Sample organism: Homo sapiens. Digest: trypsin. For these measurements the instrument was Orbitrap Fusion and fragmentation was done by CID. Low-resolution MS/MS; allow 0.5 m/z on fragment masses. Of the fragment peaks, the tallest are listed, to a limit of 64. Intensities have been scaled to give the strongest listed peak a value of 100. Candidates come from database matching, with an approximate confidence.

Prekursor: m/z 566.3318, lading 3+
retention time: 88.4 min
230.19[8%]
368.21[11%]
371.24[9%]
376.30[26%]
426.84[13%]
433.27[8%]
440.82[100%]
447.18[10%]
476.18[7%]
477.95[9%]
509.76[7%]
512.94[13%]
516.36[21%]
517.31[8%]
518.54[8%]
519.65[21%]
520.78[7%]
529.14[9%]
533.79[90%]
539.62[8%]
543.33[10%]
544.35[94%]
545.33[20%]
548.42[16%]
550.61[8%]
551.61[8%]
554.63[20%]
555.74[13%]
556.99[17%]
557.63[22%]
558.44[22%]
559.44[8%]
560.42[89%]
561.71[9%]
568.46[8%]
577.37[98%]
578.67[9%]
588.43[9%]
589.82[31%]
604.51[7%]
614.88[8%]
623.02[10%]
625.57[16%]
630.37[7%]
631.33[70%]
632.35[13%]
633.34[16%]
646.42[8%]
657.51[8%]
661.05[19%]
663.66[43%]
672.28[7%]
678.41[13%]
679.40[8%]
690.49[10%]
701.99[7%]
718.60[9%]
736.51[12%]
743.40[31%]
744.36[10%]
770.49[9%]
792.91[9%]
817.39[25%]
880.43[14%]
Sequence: [+229.1629]-SEILAHWSPAK[+229.1629] (0.99)
Modifications: a TMT 6/10/11-plex tag on the N-terminus and a TMT 6/10/11-plex tag on K11
Elemental formula: C73[13C]8H127N17[15N]2O20
Monoisotopic mass: 1695.9714 Da
Precursor error: +1.3 ppm
Matched intensity: 55%
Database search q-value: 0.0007
Protein match: Apolipoprotein B-100 (APOB, P04114)
Measured neutral mass: 1695.974 Da
Order not fixed by the main ion series: S1-L4
Annotated peaks:
b(6)++ 440.82
b(8)++ 577.37
y(3) 544.35
b(7)++ 533.79
parent-H2O+++ 560.42
y(4) 631.33
b(5) 743.40
y(1) 376.30
y(5) 817.39
y(3) M+1 545.33
b(6) 880.43
y(4) M+1 632.35
y(2) 447.18
b(5) M+1 744.36
y(6)++ 477.95
b(8)-H2O++ 568.46
b(4) 672.28